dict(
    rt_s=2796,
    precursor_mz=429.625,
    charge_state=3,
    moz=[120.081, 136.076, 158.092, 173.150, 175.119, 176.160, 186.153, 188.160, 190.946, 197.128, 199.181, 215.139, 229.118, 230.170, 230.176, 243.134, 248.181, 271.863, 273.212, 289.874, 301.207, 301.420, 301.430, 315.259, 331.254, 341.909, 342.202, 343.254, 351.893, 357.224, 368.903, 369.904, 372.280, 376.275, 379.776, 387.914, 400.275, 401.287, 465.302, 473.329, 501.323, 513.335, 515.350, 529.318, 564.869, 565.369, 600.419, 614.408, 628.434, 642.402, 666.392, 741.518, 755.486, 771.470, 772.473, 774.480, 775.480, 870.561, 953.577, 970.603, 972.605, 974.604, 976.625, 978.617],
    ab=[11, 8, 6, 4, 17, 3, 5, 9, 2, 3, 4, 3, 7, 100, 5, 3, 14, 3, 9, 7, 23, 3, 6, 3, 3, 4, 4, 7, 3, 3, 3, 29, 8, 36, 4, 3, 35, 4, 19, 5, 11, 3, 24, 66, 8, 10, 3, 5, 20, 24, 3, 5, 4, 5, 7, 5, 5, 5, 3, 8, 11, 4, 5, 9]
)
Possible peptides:
1. [TMT6plex]-AVELLRK[TMT6plex] (low, 50%)
2. [TMT6plex]-AVEIIRK[TMT6plex] (low, 50%)
The I/L forms fit the peaks equally well.
Fragment matches (first sequence): 215.14 [internal EL-CO], 229.12 [internal VE], 230.17 [cleaved tag], 243.13 [internal EL], 273.21 [a1], 301.21 [b1], 342.20 [internal VEL], 372.28 [a2], 376.28 [y1], 379.78 [y4(2+)], 400.28 [b2], 501.32 [a3], 515.35 [y2-NH3], 529.32 [b3], 614.41 [a4], 628.43 [y3-NH3], 642.40 [b4], 741.52 [y4-NH3], 755.49 [b5], 870.56 [y5-NH3]

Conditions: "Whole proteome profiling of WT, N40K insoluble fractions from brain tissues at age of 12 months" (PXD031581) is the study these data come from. Species of origin: Mus musculus. Conditions of this sample: run type: fraction series; material: hippocampus; time: 12 months of age; extract: RIPA-insoluble fraction (8 M urea, 2% SDS); tmt mix: wild type and N40K transgenic; fraction: 28. Proteolysis: trypsin. Acquired on Q Exactive HF with HCD.